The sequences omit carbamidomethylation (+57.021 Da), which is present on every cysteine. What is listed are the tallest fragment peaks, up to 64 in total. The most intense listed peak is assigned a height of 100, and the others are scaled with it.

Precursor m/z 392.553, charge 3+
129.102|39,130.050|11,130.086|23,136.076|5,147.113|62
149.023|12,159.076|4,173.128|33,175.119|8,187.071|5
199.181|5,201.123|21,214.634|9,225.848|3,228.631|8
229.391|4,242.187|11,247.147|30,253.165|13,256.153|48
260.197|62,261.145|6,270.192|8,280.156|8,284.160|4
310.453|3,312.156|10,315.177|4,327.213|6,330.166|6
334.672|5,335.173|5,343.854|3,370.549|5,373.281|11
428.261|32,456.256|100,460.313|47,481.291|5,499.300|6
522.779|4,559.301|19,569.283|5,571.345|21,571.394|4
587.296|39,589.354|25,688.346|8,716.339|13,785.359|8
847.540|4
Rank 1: LRGEMESILK (near certain)
Calculated mass: 1174.6380 Da | Share of listed intensity explained: 77% | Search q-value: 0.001 | Observed mass: 1174.637 Da
Fragment assignments: y1-H2O = 129.102, y1-NH3 = 130.086, y1 = 147.113, internal-GE-CO = 159.076, internal-SI-CO = 173.128, internal-GE = 187.071, internal-SI = 201.123, b4++ = 228.631, y2-H2O = 242.187, b2-NH3 = 253.165, y2 = 260.197, b2 = 270.192, internal-ESI-H2O = 312.156, b3 = 327.213, internal-ESI = 330.166, y3 = 373.281, a4 = 428.261, b4 = 456.256, y4 = 460.313, y9-H2O++ = 522.779, a5 = 559.301, b5-H2O = 569.283, y5-H2O = 571.345, b5 = 587.296, y5 = 589.354, a6 = 688.346, b6 = 716.339, b7-H2O = 785.359

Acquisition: The study's record names Homo sapiens and Doryteuthis pealeii. The protease used was trypsin. Mass spectrometer: Orbitrap Exploris 480. Fragmentation method: HCD.